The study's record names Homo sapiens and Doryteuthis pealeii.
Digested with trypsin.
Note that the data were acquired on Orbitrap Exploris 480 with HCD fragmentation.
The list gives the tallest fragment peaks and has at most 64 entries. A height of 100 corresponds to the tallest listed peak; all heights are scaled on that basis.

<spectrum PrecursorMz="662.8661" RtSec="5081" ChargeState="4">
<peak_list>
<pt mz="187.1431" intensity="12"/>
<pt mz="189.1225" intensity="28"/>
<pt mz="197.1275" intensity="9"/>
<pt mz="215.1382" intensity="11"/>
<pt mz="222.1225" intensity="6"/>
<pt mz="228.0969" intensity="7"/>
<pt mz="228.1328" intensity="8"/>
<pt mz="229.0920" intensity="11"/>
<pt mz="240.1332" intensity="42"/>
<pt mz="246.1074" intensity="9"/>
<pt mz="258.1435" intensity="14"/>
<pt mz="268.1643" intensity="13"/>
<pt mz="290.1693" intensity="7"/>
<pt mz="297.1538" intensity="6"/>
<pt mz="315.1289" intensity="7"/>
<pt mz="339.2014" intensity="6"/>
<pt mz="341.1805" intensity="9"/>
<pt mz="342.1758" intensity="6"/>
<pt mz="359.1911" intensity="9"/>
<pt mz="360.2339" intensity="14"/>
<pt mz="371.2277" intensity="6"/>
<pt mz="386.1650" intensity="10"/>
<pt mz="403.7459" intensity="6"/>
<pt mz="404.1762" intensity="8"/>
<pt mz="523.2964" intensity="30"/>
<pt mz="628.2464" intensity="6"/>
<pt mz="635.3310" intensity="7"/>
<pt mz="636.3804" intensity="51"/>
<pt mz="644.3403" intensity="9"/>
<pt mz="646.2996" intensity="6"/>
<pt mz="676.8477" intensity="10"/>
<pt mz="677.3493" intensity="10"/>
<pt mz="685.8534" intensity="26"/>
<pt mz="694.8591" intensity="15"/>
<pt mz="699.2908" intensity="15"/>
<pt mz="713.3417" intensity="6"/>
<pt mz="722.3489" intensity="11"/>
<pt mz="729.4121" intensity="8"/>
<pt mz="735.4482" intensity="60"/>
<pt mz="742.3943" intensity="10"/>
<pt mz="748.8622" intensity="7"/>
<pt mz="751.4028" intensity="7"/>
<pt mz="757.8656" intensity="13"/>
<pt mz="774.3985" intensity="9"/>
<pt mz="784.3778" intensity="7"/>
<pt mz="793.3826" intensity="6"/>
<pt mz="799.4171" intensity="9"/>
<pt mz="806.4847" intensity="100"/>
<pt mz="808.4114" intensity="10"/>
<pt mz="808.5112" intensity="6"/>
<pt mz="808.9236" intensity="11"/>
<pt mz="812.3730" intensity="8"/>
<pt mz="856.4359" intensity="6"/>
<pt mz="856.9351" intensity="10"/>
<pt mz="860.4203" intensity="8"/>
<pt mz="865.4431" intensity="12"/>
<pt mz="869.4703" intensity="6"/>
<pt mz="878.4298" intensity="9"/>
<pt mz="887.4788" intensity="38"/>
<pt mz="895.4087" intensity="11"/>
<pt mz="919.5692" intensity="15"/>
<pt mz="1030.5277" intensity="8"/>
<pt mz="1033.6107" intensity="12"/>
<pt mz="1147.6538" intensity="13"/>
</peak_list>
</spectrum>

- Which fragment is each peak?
  360.23: y3; 523.30: y4; 636.38: y5; 735.45: y6; 806.48: y7; 403.75: y7^2+; 919.57: y8; 1033.61: y9; 1147.65: y10; 258.14: b2; 359.19: b3; 878.43: b8; 644.34: b13^2+; 694.86: b14^2+; 751.40: b15^2+; 865.44: b17^2+; 240.13: b2-18; 341.18: b3-18; 860.42: b8-18; 635.33: b13-18^2+; 685.85: b14-18^2+; 742.39: b15-18^2+; 799.42: b16-18^2+; 856.44: b17-18^2+; 856.94: b17-17^2+; 187.14: int. TL-28; 197.13: int. TL-18; 215.14: int. TL; 228.13: int. LN; 229.09: int. NN; 268.16: int. LGP; 339.20: int. PAVA; 342.18: int. LNN

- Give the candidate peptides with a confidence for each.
  EKTLGPDHPAVAATLNNLAVLYGKR (0.99)